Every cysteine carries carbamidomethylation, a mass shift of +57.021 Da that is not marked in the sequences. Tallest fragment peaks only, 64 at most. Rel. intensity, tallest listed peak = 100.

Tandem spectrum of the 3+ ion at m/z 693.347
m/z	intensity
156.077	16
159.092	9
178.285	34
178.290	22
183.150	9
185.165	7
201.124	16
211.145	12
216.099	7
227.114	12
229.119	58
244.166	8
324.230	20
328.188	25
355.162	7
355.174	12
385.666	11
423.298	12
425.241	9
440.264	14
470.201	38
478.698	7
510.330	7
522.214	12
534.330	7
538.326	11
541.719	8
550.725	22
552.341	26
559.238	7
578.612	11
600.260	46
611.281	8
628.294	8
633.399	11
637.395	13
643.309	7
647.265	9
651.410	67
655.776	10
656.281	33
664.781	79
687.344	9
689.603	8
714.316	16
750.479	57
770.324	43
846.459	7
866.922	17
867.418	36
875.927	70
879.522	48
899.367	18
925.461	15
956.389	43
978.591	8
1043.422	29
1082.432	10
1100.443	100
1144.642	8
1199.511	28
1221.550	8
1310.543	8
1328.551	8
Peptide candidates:
1. LDVPLLVEVGSGENWDQAH 99%
Modifications: none; Calculated mass: 2077.0116 Da; Explained intensity: 85%; Cleavages seen: 17 of 18; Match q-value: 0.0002; Source protein: DNA polymerase I (polA, P00582); Species: Escherichia coli; Neutral mass: 2077.019 Da
What each peak is: y1 156.077, W immonium 159.092, PL-CO internal 183.150, a2 201.124, PL internal 211.145, y2 227.114, b2 229.119, PLL internal 324.230, b3 328.188, y3 355.174, y6(2+) 385.666, VPLL internal 423.298, b4 425.241, y4 470.201, y8(2+) 478.698, a5 510.330, y9(2+) 522.214, b5 538.326, y10-H2O(2+) 541.719, y10(2+) 550.725, PLLVE internal 552.341, y11(2+) 600.260, b6-H2O 633.399, b6 651.410, y12-H2O(2+) 655.776, y5 656.281, y12(2+) 664.781, p-H2O(3+) 687.344, y13(2+) 714.316, b7 750.479, y6 770.324, y16-H2O(2+) 866.922, y16-NH3(2+) 867.418, y16(2+) 875.927, b8 879.522, y7 899.367, y17(2+) 925.461, y8 956.389, b9 978.591, y9 1043.422, y10-H2O 1082.432, y10 1100.443, y11 1199.511, y12-H2O 1310.543, y12 1328.551

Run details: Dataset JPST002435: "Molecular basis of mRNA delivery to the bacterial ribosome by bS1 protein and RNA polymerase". Sample: Escherichia coli. Whole-cell cross-linking of E. coli, RpoB pull-down, digestion, peptide size-exclusion chromatography fractionation; LC-MS/MS on Orbitrap Fusion Lumos. Sample details: fraction: peptide SEC fraction 8. Proteolysis: trypsin. The instrument was Orbitrap Fusion Lumos, and the fragmentation method was HCD.